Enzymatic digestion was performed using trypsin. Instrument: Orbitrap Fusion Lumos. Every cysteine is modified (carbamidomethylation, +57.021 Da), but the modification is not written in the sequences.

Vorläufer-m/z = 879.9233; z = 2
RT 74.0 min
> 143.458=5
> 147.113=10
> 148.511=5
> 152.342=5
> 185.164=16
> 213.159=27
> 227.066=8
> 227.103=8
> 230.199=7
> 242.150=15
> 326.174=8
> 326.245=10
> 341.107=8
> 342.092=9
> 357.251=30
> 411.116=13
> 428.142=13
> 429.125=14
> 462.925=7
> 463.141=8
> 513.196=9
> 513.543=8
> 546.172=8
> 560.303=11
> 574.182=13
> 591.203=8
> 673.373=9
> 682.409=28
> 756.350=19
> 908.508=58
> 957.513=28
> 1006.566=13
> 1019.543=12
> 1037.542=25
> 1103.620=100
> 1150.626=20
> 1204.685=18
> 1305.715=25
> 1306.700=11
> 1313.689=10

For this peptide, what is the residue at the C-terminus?
K, lysine.

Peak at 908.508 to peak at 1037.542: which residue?
The gap amounts to 129.034; the matching residue is glutamate (E) at residue mass 129.043.

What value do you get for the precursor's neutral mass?
Mass (neutral) 1757.832 Da, computed as (m/z − 1.00728) × 2.

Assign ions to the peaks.
908.508 (y8), 357.251 (y3), 682.409 (y6), 1037.542 (y9), 1150.626 (y10), 429.125 (b4-NH3), 428.142 (b4-H2O), 1019.543 (y9-H2O), 147.113 (y1), 1313.689 (y11), 342.092 (b3-NH3), 341.107 (b3-H2O), 227.066 (b2-NH3), 591.203 (b5-H2O)

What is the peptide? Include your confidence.
QDDSYIEPEPVEPLK
Probability correct: 0.99
Other candidates: n/a
Probable co-eluting peptide: VLLQTTPPHVIGQLDK [z=2] - 213.159 (b2), 560.303 (y5), 1006.566 (y9), 1103.620 (y10), 1305.715 (y12)